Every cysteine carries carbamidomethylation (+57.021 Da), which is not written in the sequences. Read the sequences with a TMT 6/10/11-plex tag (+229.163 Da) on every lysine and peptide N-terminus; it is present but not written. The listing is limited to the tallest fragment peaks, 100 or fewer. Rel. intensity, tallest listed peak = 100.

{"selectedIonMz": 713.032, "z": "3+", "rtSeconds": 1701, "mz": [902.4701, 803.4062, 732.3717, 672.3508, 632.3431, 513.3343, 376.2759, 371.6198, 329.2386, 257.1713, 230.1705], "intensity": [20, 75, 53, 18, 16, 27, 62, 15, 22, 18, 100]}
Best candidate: VWCGAVSGGQTEYHK [fairly high]
Molecular formula: C89[13C]8H147N23[15N]2O27S | Calculated monoisotopic mass: 2136.0828 Da | Matched intensity: 89% | Source protein: Novel protein (si:ch211-240l19.8, Q5RI57) | Position in protein: 53-67 | Organism: Danio rerio | Residues the ladder does not order: W2-G4, S7-Y13
What each peak is:
376.2759 → y1
513.3343 → y2
257.1713 → y2++
329.2386 → b1
732.3717 → b4
803.4062 → b5
902.4701 → b6
230.1705 → tag ion

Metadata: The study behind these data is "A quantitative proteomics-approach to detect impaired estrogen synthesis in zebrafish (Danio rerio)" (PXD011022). The sample was sourced from Danio rerio. Experimental condition: material: liver; time: 21 days exposure. The protease here was trypsin. Instrument = Q Exactive.